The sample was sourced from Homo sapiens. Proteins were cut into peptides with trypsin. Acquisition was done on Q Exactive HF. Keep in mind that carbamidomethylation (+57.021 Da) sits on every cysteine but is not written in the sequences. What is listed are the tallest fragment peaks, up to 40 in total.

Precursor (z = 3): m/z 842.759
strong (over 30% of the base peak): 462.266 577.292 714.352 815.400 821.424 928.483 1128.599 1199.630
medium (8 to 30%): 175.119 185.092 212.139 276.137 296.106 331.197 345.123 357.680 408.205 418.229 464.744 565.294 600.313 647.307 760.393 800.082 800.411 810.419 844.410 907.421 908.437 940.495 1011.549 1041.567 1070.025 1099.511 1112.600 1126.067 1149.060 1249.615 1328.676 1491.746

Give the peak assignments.
175.119 y1; 462.266 y4; 577.292 y5; 714.352 y6; 357.680 y6 2+; 815.400 y7; 408.205 y7 2+; 928.483 y8; 464.744 y8 2+; 1041.567 y9; 1128.599 y10; 1199.630 y11; 1328.676 y12; 1491.746 y13; 810.419 y14 2+; 1126.067 y19 2+; 276.137 b2; 647.307 b5; 760.393 b6; 907.421 b7; 212.139 b2-CH4SO; 821.424 p-CH4SO 3+

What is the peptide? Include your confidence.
{"KM(+15.99)LEEIM(+15.99)KYEASILTHDSSIR": "very high"}

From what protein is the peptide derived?
Fibrinogen gamma chain (FGG, P02679), residues 114 to 134.

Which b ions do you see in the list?
b2, b5, b6 and b7.

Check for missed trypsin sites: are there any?
2, C-terminal to K1 and K8.

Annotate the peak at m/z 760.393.
Peak m/z 760.393 -> b6: the first 6 residues (KMLEEI), charge 1+.